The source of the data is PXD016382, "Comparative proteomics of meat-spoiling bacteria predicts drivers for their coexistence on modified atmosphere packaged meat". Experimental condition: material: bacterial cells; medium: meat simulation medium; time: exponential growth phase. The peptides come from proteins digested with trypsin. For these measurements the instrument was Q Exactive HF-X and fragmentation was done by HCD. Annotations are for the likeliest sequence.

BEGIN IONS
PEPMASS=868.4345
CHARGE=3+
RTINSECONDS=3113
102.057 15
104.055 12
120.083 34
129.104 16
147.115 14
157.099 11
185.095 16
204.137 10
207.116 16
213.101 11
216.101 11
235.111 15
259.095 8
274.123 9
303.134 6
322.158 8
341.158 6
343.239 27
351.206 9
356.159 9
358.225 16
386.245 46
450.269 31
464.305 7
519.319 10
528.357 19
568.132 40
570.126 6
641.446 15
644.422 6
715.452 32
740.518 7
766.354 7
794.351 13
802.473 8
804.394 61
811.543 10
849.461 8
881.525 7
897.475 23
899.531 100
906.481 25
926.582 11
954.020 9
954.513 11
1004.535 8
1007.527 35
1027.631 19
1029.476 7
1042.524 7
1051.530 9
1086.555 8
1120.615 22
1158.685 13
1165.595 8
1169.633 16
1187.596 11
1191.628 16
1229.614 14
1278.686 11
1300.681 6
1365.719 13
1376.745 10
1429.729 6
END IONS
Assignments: imm. F 120.08 | y3 343.24 | y18²⁺ 897.48 | y5 528.36 | y10 1027.63 | a2 207.12 | y1-H2O 129.10 | y6 641.45 | b2 235.11 | y1 147.12 | y11 1158.69 | imm. M 104.06 | y19²⁺ iso1 954.51 | y9 926.58 | y13 1376.75 | y8 811.54 | b3-H2O 274.12 | y19²⁺ 954.02 | y20²⁺ 1004.54 | y7 740.52
Suggested sequence: FSGSGC[Carbamidomethyl]TISTASASMMTDAVIGKPVK (90%)
Theoretical neutral mass: 2602.2441 Da | Mass error: +14.4 ppm | Intensity explained: 29% | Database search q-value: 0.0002 | Measured neutral mass: 2602.282 Da | Stretches of unproven order: F1-S2, G3-C6, S9-A13, S14-M15, G22-K23, P24-V25